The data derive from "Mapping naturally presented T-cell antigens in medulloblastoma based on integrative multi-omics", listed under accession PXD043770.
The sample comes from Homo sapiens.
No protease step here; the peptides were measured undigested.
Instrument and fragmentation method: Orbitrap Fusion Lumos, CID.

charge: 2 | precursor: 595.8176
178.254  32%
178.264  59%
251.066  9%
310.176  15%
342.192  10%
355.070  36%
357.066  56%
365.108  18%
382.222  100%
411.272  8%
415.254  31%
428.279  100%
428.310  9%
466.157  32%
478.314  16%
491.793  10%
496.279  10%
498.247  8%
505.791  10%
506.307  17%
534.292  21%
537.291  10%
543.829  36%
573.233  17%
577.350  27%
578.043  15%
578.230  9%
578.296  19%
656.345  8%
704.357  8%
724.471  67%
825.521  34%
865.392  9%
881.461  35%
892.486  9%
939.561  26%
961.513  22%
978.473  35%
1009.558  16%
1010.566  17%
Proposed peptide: VILNM(+15.99)FFKY [high, 90%]
Calculated mass: 1189.6206 Da
Cleavages seen: 4 of 8
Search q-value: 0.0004
Species: Homo sapiens
Precursor neutral mass: 1189.621 Da
Peak assignments: 310.18 = y2; 496.28 = b8-H2O^2+; 865.39 = y6; 881.46 = b7; 978.47 = y7; 1009.56 = b8; 1010.57 = b8 M+1